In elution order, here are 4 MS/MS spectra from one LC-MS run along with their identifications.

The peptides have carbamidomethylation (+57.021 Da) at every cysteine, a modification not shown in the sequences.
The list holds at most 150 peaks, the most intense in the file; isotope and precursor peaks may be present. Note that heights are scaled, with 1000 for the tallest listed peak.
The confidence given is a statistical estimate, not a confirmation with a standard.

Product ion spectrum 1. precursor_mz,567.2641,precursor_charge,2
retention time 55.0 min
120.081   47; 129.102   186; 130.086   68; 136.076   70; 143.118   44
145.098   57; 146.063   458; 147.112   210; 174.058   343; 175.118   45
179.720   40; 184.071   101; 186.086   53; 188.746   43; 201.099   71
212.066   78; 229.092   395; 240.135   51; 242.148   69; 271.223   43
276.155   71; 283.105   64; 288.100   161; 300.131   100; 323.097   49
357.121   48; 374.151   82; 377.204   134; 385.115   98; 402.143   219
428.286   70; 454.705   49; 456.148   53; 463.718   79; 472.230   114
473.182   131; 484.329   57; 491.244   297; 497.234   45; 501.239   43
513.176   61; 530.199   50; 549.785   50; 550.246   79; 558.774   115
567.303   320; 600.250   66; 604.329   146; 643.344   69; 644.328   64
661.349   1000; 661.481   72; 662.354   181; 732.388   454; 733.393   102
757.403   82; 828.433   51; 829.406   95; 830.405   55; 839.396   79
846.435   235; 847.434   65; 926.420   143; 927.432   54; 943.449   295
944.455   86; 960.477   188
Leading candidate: (+42.01)-MNNAGLNTEK
Confidence in the match: 99%
Chemical formula: C45H76N14O18S
Precursor mass error: -4.1 ppm
Observed mass: 1132.514 Da
Residues the ladder does not order: none
Fragment matches: 129.102 y1-H2O, 130.086 y1-NH3, 146.063 a1, 147.112 y1, 174.058 b1, 186.086 int NA, 201.099 int NN-CO, 229.092 int NN, 242.148 int AGL, 276.155 y2, 288.100 b2, 300.131 int NNA, 374.151 a3, 377.204 y3, 385.115 b3-NH3, 402.143 b3, 456.148 b4-NH3, 472.230 y9-NH3^2+, 473.182 b4, 491.244 y4, 513.176 b5-NH3, 530.199 b5, 604.329 y5, 643.344 y6-H2O, 644.328 y6-NH3, 661.349 y6, 662.354 y6 isotope, 732.388 y7, 733.393 y7 isotope, 829.406 y8-NH3, 830.405 y8-NH3 isotope, 846.435 y8, 847.434 y8 isotope, 943.449 y9-NH3, 944.455 y9-NH3 isotope, 960.477 y9

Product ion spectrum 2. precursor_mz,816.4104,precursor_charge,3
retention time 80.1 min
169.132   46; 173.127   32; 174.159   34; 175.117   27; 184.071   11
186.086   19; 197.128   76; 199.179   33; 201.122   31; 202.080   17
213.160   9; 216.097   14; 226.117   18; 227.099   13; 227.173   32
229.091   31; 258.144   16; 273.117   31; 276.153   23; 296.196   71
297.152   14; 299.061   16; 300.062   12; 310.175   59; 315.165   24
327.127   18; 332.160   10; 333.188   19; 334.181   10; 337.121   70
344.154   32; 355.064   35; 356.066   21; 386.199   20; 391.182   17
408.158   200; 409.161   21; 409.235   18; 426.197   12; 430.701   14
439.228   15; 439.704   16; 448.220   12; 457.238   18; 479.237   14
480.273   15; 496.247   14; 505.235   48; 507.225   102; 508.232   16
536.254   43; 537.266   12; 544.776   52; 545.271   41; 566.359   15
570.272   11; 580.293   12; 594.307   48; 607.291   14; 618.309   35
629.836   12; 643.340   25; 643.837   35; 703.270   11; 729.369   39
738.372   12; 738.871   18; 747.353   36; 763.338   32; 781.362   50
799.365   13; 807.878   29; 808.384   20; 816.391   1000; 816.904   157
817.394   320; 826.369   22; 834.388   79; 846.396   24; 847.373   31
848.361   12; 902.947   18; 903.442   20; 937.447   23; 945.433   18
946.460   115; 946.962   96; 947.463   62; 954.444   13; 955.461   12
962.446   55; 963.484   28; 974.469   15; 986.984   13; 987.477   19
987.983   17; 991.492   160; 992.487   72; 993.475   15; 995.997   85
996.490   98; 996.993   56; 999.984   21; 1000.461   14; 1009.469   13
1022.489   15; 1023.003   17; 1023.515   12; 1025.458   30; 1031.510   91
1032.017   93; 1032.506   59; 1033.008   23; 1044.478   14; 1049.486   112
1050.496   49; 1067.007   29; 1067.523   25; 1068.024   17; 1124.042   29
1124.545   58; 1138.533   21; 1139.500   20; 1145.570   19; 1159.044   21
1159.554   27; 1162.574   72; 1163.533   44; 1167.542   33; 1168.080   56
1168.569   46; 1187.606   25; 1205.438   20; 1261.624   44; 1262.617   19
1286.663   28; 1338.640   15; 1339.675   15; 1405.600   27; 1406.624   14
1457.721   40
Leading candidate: ISNAAVSITDHTVLAQFCKDEK
Confidence in the match: 99%
Chemical formula: C105H171N29O36S
Precursor mass error: -2.8 ppm
Observed mass: 2446.209 Da
Residues the ladder does not order: I1-S2, T9-D10, T12-V13, F17-K19, E21-K22
Fragment matches: 173.127 a2, 201.122 b2, 258.144 y2-H2O, 273.117 int SNA, 276.153 y2, 297.152 b3-H2O, 315.165 b3, 344.154 int SNAA, 386.199 b4, 391.182 y3, 439.228 b5-H2O, 457.238 b5, 643.340 b7, 729.369 y12-H2O^2+, 738.372 y12^2+, 738.871 b15-NH3^2+, 826.369 y6, 846.396 y14^2+, 902.947 y15^2+, 903.442 y15^2+ isotope, 937.447 y16-H2O^2+, 946.460 y16^2+, 946.962 y16^2+ isotope, 947.463 y16^2+ 2nd isotope, 954.444 y7, 955.461 b10-NH3, 986.984 y17-H2O^2+, 987.477 y17-NH3^2+, 987.983 y17-NH3^2+ isotope, 995.997 y17^2+, 996.490 y17^2+ isotope, 996.993 y17^2+ 2nd isotope, 1022.489 y18-H2O^2+, 1023.003 y18-NH3^2+, 1025.458 y8, 1031.510 y18^2+, 1032.017 y18^2+ isotope, 1124.042 y20^2+, 1124.545 y20^2+ isotope, 1138.533 y9, 1159.044 y21-NH3^2+, 1159.554 y21-NH3^2+ isotope, 1338.640 y11, 1457.721 y12-H2O

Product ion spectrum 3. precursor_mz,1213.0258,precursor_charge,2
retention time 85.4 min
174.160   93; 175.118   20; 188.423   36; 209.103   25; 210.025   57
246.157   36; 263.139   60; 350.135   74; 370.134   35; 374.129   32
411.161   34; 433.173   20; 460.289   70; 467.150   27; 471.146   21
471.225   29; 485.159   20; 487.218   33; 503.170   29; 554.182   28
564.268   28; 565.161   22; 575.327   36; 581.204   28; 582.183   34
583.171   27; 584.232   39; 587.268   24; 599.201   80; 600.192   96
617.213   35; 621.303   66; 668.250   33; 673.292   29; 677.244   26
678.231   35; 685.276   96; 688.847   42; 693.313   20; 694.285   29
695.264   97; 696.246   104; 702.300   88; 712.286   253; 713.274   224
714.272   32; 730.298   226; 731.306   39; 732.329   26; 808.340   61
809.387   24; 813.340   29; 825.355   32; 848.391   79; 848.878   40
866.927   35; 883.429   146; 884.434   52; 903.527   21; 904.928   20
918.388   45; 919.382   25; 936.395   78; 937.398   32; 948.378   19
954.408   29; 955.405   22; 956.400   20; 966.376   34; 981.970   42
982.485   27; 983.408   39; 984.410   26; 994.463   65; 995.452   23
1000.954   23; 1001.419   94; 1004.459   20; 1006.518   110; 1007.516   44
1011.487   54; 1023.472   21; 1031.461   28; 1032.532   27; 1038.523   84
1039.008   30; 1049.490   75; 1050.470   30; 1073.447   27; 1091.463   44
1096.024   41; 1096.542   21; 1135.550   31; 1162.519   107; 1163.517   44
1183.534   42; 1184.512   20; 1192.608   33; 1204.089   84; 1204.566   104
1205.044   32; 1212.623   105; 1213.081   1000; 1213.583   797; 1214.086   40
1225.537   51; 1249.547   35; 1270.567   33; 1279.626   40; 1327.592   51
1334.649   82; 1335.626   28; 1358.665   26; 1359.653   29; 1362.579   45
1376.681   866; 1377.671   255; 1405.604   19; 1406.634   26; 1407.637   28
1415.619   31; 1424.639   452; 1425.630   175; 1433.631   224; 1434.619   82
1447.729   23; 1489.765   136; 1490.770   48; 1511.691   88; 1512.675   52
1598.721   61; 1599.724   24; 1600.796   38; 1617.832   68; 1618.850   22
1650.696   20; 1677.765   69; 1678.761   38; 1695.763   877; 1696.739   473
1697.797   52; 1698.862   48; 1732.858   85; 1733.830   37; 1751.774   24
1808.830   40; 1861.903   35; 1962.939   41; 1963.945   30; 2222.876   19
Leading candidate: ENGSDNLPSSPGSGDQPLSDHAPF
Confidence in the match: 99%
Chemical formula: C101H149N29O41
Precursor mass error: -3.9 ppm
Protein: Tumor protein D52-like 2 (Tpd52l2, A0A8C2MLR7)
Observed mass: 2424.037 Da
Residues the ladder does not order: E1-D5, G14-D15, P17-L18, S19-D20, H21-A22, P23-F24
Fragment matches: 263.139 y2, 370.134 b4-H2O, 374.129 int NGSD, 411.161 int SDHA, 471.225 y4, 485.159 b5-H2O, 503.170 b5, 599.201 b6-H2O, 600.192 b6-NH3, 617.213 b6, 673.292 y6, 702.300 a7, 712.286 b7-H2O, 713.274 b7-NH3, 714.272 b7-NH3 isotope, 730.298 b7, 731.306 b7 isotope, 848.391 y17^2+, 883.429 y8, 884.434 y8 isotope, 904.928 y18^2+, 983.408 b10-H2O, 984.410 b10-H2O isotope, 994.463 y9-NH3, 1001.419 b10, 1011.487 y9, 1073.447 b22-NH3^2+, 1183.534 y11, 1270.567 y12, 1327.592 y13, 1406.634 y14-H2O, 1407.637 y14-NH3, 1424.639 y14, 1511.691 y15, 1598.721 y16, 1599.724 y16 isotope, 1677.765 y17-H2O, 1678.761 y17-H2O isotope, 1695.763 y17, 1808.830 y18
Looks chimeric with: YADLTEDQLPSCESLKDTIAR, charge 2, m/z 1213.08; its peaks: 175.118 y1, 246.157 y2, 350.135 b3, 460.289 y4, 564.268 b5, 903.527 y8, 936.395 b8, 1279.626 y11, 1376.681 y12, 1489.765 y13, 1617.832 y14, 1732.858 y15, 1861.903 y16, 1962.939 y17

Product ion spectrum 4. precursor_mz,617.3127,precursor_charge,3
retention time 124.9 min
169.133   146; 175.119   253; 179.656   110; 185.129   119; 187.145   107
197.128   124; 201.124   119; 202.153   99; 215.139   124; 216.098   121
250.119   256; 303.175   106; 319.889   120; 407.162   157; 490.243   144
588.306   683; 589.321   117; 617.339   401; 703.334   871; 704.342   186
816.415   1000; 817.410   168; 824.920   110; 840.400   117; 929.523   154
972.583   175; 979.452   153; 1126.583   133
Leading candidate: NYESLVNTLLDGVEQR
Confidence in the match: 90%
Chemical formula: C79H128N22O29
Precursor mass error: -3.0 ppm
Observed mass: 1848.916 Da
Residues the ladder does not order: N1-E3, S4-T8, G12-E14
Fragment matches: 175.119 y1, 187.145 int TL-CO, 197.128 int TL-H2O, 201.124 int SL, 215.139 int TL, 216.098 int NT, 250.119 a2, 303.175 y2, 407.162 b3, 588.306 y5, 703.334 y6, 704.342 y6 isotope, 816.415 y7, 929.523 y8, 1126.583 y10-H2O

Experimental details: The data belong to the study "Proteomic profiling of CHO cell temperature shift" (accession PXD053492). This sample is of Cricetulus griseus origin. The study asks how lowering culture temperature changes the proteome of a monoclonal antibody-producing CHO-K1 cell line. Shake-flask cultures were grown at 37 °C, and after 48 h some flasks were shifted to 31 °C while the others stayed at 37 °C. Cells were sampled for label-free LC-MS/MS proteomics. Conditions of this sample: strain: CHO-K1 (monoclonal antibody producing); material: cells; medium: SFM-II; treatment: 37 °C (no shift). The peptides result from digestion with trypsin. Recorded with HCD fragmentation (instrument: Orbitrap Eclipse).